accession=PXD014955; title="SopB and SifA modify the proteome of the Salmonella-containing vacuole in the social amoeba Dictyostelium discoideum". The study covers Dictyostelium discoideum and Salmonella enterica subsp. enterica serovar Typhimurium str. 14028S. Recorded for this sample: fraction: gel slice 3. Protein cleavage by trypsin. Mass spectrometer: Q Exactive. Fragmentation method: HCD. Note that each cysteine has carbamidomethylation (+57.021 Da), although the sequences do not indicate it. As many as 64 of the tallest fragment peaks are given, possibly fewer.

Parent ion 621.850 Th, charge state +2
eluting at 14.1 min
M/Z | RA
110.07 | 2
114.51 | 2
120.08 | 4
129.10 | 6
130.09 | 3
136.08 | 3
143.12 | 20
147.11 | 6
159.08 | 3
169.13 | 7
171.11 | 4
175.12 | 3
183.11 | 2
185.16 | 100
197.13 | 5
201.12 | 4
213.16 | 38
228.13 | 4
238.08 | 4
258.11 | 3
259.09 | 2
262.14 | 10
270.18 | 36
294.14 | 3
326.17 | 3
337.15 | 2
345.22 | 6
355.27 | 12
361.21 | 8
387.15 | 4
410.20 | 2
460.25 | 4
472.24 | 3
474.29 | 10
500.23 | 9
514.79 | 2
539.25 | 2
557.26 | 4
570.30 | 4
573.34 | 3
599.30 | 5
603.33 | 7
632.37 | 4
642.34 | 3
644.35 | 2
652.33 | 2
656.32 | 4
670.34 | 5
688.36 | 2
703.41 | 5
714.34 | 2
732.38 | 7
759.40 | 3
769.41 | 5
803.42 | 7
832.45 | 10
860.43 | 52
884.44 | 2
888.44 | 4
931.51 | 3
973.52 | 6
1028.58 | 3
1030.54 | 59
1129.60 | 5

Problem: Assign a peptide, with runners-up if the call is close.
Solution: LVGIGAEELVDK - secure, 99%

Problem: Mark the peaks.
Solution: y1-H2O at 129.10, y1-NH3 at 130.09, int(GI-CO) at 143.12, y1 at 147.11, int(GI) at 171.11, a2 at 185.16, b2 at 213.16, int(GIG) at 228.13, int(GAE) at 258.11, int(EE) at 259.09, y2 at 262.14, b3 at 270.18, y3 at 361.21, int(GAEE) at 387.15, y4 at 474.29, y5 at 603.33, y6 at 732.38, b8 at 769.41, y7 at 803.42, y8 at 860.43, y9 at 973.52, y10 at 1030.54, y11 at 1129.60

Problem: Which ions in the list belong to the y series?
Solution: y1, y2, y3, y4, y5, y6, y7, y8, y9, y10 and y11.